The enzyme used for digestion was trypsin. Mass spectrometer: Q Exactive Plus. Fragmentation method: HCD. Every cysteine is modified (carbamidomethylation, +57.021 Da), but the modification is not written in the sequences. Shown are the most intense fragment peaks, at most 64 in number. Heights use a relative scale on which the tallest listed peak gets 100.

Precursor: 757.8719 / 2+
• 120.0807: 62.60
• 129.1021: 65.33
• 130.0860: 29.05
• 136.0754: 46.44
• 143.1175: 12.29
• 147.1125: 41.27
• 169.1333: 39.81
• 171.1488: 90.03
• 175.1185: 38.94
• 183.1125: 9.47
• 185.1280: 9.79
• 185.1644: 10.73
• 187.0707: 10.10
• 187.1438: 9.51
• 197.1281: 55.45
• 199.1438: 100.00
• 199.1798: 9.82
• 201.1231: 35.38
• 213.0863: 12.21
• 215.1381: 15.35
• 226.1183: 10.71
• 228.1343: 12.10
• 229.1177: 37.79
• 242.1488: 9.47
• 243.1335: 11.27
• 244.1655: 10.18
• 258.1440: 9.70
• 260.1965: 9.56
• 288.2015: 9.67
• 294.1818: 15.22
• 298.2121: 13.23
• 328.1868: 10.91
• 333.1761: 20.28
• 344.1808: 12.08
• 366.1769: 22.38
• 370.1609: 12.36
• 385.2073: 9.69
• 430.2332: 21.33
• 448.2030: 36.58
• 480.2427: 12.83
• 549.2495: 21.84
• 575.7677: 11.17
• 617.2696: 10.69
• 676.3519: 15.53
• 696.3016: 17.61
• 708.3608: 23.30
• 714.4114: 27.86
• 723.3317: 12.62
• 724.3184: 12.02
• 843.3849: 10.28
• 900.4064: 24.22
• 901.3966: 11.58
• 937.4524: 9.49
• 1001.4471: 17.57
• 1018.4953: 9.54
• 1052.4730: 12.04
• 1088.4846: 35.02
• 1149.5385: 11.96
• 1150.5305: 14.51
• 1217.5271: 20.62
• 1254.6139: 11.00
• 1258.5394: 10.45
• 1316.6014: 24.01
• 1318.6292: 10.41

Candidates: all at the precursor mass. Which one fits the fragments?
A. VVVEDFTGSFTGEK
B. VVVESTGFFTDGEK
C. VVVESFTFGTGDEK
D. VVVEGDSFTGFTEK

B, i.e. VVVESTGFFTDGEK. Per candidate, the matched b and y ions number 7 for A, 12 for B, 9 for C and 6 for D.

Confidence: 99%
Peak assignments: 199.14 -> b2 | 171.15 -> a2 | 129.10 -> y1-H2O | 120.08 -> immonium F | 147.11 -> y1 | 448.20 -> y4 | 1088.48 -> y10 | 130.09 -> y1-NH3 | 900.41 -> y8 | 1316.60 -> y12 | 549.25 -> y5 | 1217.53 -> y11 | 333.18 -> y3 | 1001.45 -> y9 | 298.21 -> b3 | 328.19 -> int. VVE | 843.38 -> y7 | 258.14 -> y2-H2O